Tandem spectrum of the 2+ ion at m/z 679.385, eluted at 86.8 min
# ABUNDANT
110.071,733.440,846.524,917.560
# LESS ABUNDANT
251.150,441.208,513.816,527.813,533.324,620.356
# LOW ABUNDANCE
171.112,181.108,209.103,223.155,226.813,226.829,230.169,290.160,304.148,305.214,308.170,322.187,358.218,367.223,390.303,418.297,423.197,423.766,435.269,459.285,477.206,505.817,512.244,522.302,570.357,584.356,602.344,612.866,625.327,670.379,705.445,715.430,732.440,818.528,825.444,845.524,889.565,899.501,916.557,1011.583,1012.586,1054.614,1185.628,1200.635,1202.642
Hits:
1) (tmtpro)-LDSLLAHLGD (high, 99%)
Mods: a TMTpro tag on the N-terminus; Calculated monoisotopic mass: 1356.7574 Da
Ions assigned: imm H 110.071; LG internal 171.112; AH-28 internal 181.108; AH internal 209.103; HL-28 internal 223.155; HL internal 251.150; y3 304.148; intact tag 305.214; HLG internal 308.170; LAH internal 322.187; a1 390.303; b1 418.297; y4-18 423.197; LLAH internal 435.269; y4 441.208; y5 512.244; b7^2 527.813; b2 533.324; b8^2 584.356; b3-18 602.344; b9^2 612.866; b3 620.356; y6 625.327; parent-18^2 670.379; a4 705.445; b4-18 715.430; b4 733.440; a5 818.528; y8 825.444; b5 846.524; a6 889.565; b6 917.560; b7 1054.614

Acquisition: Digestion of the proteins employed trypsin. What were the spectra measured on? Orbitrap Fusion Lumos.